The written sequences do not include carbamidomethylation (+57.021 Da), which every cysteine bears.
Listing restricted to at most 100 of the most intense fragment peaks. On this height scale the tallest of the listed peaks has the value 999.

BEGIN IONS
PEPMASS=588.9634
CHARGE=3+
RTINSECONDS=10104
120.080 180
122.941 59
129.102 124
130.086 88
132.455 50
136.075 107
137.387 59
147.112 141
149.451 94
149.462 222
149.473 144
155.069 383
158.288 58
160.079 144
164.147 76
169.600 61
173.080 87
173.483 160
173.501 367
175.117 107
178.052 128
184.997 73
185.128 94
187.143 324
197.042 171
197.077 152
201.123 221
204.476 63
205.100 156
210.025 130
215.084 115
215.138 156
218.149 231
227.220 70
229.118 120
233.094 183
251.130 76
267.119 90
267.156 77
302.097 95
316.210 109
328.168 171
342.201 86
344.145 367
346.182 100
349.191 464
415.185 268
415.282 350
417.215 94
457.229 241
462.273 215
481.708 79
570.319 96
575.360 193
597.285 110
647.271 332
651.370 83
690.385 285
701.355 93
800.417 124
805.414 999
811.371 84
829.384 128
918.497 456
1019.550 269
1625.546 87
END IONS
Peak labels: y1 +K = 147.112, y2 +A = 218.149, y3 +M = 349.191, y4 +I = 462.273, y5 +L = 575.360, y6 +D = 690.385, y7 +D = 805.414, y8 +L = 918.497, y9 +T = 1019.550, b2 +MT = 233.094, b3 +L = 346.182, b4 +A = 417.215, b6 +DD = 647.271, y1-H2O = 129.102, y1-NH3 = 130.086, y2-NH3 = 201.123, y13-H2O^2 = 701.355, b2-H2O = 215.084, b3-H2O = 328.168, b8-H2O = 829.384, a2 = 205.100, internal LA = 185.128, internal TL-CO = 187.143, internal TL = 215.138, internal LD = 229.118, internal ADD = 302.097, internal DLI = 342.201, internal LDD = 344.145, internal LADD = 415.185, internal LDDL = 457.229
Putative peptide: MTLADDVTLDDLIMAK
Match confidence: firm
Mods: none
Calculated monoisotopic mass: 1763.8685 Da
Error: -0.1 ppm
Explained intensity: 60%
Backbone bonds with an ion: 13 of 15
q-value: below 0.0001
From protein: 26S proteasome regulatory subunit 4 (Psmc1, P62192)
Species: Mus musculus

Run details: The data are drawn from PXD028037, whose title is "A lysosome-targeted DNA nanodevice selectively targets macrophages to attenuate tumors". The sample was sourced from Mus musculus. Proteolytic enzyme: trypsin. Setup: Orbitrap Fusion Lumos, HCD.